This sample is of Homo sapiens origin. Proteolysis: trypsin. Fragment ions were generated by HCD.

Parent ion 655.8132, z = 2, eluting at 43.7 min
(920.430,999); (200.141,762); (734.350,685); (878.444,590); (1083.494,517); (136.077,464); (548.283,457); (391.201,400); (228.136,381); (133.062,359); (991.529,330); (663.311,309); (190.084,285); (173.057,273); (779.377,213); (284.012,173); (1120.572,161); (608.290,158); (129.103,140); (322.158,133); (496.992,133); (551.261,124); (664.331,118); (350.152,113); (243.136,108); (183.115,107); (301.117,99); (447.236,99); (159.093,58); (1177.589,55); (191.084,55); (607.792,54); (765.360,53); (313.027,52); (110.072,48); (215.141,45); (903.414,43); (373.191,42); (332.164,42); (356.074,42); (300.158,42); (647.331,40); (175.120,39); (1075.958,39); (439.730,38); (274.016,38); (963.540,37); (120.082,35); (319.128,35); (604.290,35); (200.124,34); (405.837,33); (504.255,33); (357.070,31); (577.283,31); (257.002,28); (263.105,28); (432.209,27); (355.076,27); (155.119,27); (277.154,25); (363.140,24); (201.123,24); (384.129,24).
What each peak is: 175.120 -> y(1) +R, 447.236 -> y(4) +GTN, 548.283 -> y(5) +T, 663.311 -> y(6) +D, 734.350 -> y(7) +A, 920.430 -> y(8) +W, 1083.494 -> y(9) +Y, 228.136 -> b(2) +NL, 391.201 -> b(3) +Y, 577.283 -> b(4) +W, 373.191 -> b(3)-H2O, 903.414 -> b(8)-H2O, 200.141 -> a(2), 322.158 -> YW-CO internal, 350.152 -> YW internal, 136.077 -> imm(Y), 159.093 -> imm(W)
Candidates, best first:
* NLYWADTGTNR - 0.99
Calculated monoisotopic mass: 1309.6051 Da
Precursor mass error: +5.1 ppm
Measured neutral mass: 1309.612 Da
Stretches of unproven order: N1-L2, G8-N10